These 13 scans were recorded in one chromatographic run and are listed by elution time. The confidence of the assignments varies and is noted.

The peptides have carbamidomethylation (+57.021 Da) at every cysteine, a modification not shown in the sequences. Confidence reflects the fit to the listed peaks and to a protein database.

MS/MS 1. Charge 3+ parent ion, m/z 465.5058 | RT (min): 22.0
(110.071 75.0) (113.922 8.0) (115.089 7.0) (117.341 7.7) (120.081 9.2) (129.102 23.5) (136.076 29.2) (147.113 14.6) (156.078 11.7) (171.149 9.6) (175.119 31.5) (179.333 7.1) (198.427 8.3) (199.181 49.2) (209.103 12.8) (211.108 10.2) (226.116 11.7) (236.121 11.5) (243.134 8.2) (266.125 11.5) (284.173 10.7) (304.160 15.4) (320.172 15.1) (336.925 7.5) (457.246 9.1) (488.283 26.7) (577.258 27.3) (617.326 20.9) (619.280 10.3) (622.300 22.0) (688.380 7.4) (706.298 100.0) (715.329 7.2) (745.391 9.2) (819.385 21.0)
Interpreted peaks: nothing assigned
Peptide candidates: unknown

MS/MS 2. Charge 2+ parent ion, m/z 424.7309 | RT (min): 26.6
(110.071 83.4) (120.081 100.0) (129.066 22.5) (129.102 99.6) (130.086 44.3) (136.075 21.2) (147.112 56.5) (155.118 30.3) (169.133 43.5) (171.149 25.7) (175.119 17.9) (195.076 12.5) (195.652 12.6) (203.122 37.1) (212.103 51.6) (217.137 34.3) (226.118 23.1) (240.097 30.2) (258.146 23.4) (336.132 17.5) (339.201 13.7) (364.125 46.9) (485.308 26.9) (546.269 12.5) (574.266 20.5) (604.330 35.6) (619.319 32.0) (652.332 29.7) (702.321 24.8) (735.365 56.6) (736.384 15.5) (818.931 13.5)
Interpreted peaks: nothing assigned
Peptide candidates: no peptide assigned

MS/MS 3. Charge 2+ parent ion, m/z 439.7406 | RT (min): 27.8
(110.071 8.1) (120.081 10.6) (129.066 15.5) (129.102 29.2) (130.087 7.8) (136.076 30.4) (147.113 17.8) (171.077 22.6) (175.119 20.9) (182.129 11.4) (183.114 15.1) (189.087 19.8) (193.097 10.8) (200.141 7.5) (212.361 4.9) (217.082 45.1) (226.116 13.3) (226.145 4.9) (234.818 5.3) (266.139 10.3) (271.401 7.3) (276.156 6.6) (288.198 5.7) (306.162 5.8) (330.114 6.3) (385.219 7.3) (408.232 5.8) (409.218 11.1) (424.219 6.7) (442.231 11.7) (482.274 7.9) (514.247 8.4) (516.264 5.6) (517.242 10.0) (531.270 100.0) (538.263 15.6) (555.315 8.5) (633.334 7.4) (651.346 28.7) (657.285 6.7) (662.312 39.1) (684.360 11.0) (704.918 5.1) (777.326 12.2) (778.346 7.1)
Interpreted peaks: 136.08: imm Y, 175.12: y1, 200.14: a2, 409.22: y3, 538.26: y4, 633.33: b5, 651.35: y5
Peptide candidates:
1. QVIEYAR, 80%

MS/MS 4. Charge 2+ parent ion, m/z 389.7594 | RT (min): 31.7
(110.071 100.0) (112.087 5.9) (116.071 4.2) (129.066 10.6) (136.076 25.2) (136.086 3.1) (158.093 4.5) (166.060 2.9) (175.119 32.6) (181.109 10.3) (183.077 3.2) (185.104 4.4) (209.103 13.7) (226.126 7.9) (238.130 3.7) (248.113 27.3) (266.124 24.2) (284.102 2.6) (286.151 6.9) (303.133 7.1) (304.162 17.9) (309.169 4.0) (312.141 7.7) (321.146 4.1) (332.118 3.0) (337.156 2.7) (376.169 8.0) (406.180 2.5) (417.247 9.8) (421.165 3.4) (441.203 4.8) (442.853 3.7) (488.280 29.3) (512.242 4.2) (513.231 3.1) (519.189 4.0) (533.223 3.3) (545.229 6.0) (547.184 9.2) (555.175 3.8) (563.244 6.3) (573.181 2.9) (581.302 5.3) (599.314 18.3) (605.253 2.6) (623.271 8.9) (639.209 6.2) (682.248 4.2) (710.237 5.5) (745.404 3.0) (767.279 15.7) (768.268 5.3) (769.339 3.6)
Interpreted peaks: nothing assigned
Peptide candidates: none found

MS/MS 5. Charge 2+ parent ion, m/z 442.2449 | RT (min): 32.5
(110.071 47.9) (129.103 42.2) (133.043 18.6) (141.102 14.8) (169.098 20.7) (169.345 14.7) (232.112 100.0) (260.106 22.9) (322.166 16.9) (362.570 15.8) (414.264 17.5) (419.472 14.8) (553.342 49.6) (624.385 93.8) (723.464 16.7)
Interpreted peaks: 133.04: a1, 141.10: internal-AP-CO, 169.10: internal-AP, 232.11: a2, 260.11: b2, 553.34: y5, 624.39: y6, 723.46: y7
Peptide candidates:
1. CVAPPALR, 75%

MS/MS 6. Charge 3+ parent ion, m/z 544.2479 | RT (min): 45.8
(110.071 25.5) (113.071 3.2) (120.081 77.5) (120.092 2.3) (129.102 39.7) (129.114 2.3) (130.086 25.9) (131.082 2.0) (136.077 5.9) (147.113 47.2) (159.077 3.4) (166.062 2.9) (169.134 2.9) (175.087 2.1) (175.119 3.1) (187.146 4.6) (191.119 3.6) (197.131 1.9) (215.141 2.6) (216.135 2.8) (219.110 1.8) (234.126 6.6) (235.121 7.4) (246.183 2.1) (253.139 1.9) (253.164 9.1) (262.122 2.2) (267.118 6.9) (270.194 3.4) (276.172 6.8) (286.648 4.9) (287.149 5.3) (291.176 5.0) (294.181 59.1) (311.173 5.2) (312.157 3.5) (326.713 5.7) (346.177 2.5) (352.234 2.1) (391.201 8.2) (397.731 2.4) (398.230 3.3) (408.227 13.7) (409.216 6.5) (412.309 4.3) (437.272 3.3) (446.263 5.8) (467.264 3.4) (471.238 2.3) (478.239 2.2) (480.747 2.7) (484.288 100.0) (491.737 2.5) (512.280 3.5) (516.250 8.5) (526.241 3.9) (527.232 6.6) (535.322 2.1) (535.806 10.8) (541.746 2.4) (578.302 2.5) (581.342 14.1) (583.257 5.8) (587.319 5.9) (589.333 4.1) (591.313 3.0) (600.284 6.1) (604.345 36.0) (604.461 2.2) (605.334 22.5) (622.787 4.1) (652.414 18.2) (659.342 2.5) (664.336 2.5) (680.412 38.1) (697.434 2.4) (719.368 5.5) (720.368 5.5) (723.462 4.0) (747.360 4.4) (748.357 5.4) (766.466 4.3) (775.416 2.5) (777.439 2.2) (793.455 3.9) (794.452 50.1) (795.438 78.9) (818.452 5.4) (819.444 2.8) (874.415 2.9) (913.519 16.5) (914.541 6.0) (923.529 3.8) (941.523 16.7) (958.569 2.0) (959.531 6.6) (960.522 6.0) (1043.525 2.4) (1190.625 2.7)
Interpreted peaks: nothing assigned
Peptide candidates: no confident match
A peptide near this m/z would explain some peaks: LRVDPVNFK, charge 2, m/z 544.32; its peaks: 147.11: y1, 270.19: b2, 294.18: y2, 408.23: y3, 484.29: b4, 581.34: b5, 604.35: y5, 680.41: b6, 719.37: y6, 794.45: b7, 941.52: b8

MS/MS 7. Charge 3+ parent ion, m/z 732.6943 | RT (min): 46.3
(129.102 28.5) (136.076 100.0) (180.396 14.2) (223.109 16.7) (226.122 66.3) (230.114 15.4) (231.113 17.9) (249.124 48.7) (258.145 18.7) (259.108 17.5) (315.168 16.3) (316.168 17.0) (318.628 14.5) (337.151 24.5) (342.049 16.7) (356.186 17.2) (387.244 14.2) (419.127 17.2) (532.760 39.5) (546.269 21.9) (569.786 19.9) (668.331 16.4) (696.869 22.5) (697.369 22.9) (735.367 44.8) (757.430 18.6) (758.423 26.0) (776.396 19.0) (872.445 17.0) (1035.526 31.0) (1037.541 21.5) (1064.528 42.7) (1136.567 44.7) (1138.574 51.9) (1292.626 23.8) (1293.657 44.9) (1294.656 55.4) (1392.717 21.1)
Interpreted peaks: nothing assigned
Peptide candidates: unknown

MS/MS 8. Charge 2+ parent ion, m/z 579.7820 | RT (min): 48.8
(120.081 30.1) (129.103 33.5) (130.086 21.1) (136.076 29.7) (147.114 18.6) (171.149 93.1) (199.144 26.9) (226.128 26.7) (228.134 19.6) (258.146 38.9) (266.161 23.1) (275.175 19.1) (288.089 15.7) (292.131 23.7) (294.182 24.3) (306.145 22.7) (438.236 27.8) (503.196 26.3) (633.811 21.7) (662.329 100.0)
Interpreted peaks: 120.08: imm F, 129.10: y1-H2O, 130.09: y1-NH3, 136.08: imm Y, 147.11: y1, 258.15: b2, 292.13: internal-GSF, 294.18: y2, 438.24: y4
Peptide candidates:
1. KEYYHGSFK, 80%

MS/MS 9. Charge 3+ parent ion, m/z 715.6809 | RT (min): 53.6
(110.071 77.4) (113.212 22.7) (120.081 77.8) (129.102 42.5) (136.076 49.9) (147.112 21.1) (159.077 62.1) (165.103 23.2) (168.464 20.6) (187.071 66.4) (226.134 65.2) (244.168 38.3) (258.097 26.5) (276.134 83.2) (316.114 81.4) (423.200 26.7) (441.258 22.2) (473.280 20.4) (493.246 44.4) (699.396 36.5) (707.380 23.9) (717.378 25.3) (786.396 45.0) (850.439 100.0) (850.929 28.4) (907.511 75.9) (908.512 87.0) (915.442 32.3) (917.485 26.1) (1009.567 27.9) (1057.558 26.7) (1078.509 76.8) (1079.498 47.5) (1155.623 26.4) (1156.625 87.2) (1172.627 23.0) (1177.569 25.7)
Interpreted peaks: nothing assigned
Peptide candidates: unassigned

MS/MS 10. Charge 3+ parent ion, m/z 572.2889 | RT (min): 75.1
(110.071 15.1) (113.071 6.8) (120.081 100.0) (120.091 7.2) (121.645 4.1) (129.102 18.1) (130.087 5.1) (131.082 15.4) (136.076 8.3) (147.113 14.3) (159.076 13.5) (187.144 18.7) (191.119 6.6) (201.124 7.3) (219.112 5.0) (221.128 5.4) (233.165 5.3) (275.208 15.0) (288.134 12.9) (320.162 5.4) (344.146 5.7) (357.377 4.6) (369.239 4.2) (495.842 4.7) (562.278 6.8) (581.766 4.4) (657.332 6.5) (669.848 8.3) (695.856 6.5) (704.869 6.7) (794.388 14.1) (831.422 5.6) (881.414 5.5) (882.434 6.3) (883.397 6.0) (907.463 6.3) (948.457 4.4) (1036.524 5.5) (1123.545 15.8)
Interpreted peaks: nothing assigned
Peptide candidates: no confident match

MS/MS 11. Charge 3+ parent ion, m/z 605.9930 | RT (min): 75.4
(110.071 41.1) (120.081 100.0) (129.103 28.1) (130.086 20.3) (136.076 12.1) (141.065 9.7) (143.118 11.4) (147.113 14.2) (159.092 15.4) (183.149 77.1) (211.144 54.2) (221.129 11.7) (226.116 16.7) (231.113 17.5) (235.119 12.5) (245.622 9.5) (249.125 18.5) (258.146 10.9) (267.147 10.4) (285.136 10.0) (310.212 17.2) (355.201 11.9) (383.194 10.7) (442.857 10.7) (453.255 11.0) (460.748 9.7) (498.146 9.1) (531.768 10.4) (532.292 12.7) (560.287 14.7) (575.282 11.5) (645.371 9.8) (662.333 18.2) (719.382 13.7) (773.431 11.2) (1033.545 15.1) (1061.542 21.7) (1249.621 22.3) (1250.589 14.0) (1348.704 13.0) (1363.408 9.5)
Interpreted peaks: nothing assigned
Peptide candidates: none found

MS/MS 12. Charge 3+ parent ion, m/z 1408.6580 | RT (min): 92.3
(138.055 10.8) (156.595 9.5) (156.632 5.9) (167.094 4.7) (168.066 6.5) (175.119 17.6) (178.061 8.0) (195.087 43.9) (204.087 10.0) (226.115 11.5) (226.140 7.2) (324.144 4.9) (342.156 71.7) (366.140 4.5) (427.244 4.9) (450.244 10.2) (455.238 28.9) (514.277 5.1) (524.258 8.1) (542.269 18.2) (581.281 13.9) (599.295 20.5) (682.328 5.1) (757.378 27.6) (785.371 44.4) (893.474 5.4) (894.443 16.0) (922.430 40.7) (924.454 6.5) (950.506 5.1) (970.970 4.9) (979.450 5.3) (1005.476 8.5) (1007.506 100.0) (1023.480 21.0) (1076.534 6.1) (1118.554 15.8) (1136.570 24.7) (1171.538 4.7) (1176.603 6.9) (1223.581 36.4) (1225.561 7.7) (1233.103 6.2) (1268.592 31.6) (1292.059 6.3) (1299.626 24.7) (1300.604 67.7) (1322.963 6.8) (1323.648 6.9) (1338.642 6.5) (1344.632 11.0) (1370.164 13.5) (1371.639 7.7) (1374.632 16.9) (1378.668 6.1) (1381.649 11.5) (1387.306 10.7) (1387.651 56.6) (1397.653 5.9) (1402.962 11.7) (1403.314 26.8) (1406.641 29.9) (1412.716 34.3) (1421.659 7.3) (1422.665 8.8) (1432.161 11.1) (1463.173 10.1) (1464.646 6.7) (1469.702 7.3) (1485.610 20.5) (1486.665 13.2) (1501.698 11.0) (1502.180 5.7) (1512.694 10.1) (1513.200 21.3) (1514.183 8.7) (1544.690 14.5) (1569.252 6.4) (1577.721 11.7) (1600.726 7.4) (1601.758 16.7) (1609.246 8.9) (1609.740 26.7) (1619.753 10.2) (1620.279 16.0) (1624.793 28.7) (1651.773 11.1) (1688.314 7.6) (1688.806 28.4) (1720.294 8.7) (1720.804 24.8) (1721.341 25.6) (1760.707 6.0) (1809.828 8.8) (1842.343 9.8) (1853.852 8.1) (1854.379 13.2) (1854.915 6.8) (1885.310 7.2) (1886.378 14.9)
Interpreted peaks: 167.09: a2, 175.12: y1, 195.09: b2, 324.14: b3-H2O, 342.16: b3, 427.24: a4, 450.24: y3, 455.24: b4, 514.28: a5, 524.26: b5-H2O, 542.27: b5, 581.28: b6-H2O, 599.30: b6, 757.38: a7, 785.37: b7, 893.47: y7, 894.44: a8, 922.43: b8, 970.97: b16++, 1005.48: b9-H2O, 1007.51: y9, 1023.48: b9, 1118.55: b10-H2O, 1136.57: b10, 1223.58: y11, 1268.59: y22-CH4SO++, 1292.06: y22-NH3++, 1299.63: b11, 1300.60: y22++, 1370.16: b23++, 1374.63: y24-CH4SO++, 1402.96: precursor-NH3+++, 1406.64: y24++, 1412.72: b12, 1463.17: y25++, 1544.69: y26++, 1600.73: b27-NH3++, 1609.25: b27++, 1609.74: b27++ isotope, 1624.79: b14, 1651.77: y28++, 1720.29: y29++, 1720.80: y29++ isotope, 1760.71: y15
Peptide candidates:
1. GHFLSGWHTIYLPDCRPLTVLCDM[Oxidation]DTDGGGWTVFQR, 99%
Theoretical neutral mass: 4222.9452 Da
Error: +1.7 ppm
Explained intensity: 62%
Order not shown by the fragments: G1-H2, P13-D14, C15-R16, P17-L21, C22-D23, M24-D25, T26-D27, G30-V33, F34-Q35

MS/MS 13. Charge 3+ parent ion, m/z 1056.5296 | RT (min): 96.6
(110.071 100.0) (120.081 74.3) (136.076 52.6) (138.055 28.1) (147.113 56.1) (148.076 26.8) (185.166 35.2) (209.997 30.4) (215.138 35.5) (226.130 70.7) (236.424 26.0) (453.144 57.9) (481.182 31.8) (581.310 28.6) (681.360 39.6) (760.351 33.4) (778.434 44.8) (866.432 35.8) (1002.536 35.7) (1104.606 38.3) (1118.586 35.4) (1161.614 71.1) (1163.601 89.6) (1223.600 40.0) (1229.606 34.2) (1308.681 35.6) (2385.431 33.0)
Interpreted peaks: 120.08: imm F, 136.08: imm Y, 147.11: y1, 581.31: y12++, 681.36: b6, 778.43: y7, 1104.61: y11, 1161.61: y12, 1308.68: y13
Peptide candidates:
1. INNPELLGQYMIDAGTEFGPGTAYGNALIK, 60%

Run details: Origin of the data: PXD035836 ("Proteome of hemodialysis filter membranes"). The sample was taken from Homo sapiens. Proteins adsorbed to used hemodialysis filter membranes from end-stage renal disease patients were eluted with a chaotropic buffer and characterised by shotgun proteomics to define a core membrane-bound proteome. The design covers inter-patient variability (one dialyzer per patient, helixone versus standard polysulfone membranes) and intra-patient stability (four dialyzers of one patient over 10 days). Recorded for this sample: material: hemodialysis membrane eluate; clinical group: end stage renal disease; treatment: hemodialysis; extract: chaotropic buffer elution; time: day 9; method: Orbitrap Exploris 480 with FAIMS. The digestion used trypsin. Fragmentation by HCD.